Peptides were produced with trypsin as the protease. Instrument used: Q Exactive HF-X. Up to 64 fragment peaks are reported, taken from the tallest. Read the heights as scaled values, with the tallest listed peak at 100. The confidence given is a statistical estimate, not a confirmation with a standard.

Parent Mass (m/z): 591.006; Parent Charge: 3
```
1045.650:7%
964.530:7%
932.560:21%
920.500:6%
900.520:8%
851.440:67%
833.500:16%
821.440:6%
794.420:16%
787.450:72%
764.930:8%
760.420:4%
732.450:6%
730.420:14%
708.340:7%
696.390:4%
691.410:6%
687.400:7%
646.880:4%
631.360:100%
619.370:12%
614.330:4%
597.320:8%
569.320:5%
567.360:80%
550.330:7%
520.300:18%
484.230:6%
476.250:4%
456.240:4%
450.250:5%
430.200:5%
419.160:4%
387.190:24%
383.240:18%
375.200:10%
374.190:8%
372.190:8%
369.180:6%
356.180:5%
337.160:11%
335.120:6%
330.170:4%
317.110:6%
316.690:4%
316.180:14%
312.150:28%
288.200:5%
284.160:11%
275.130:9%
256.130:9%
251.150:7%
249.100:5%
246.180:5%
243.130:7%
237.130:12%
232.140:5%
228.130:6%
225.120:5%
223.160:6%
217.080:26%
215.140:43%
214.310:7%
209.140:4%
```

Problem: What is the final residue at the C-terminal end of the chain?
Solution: K (lysine).

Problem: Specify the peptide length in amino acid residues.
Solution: 15 residues in total.

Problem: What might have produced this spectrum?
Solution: ELFAQHIVTIVHHVK (very high)

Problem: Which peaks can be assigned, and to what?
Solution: 215.140 -> a2+; 225.120 -> b2-H2O+; 243.130 -> b2+; 246.180 -> y2+; 337.160 -> internal-AQH; 372.190 -> b3-H2O+; 374.190 -> internal-VHH; 383.240 -> y3+; 484.230 -> internal-FAQH; 520.300 -> y4+; 619.370 -> y5+; 646.880 -> y11-H2O++; 691.410 -> y12++; 708.340 -> b6-H2O+; 732.450 -> y6+; 764.930 -> y13++; 821.440 -> b7-H2O+; 833.500 -> y7+; 920.500 -> b8-H2O+; 932.560 -> y8+; 1045.650 -> y9+

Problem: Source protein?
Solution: Thyroid hormone receptor-associated protein 3 (Thrap3, Q5M7V8), residues 622 to 636 (shared; other genes: 1).

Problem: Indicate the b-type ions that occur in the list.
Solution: b2.

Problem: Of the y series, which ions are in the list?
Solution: y2, y3, y4, y5, y6, y7, y8, y9, y12 and y13.

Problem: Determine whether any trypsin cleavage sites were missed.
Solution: No missed sites.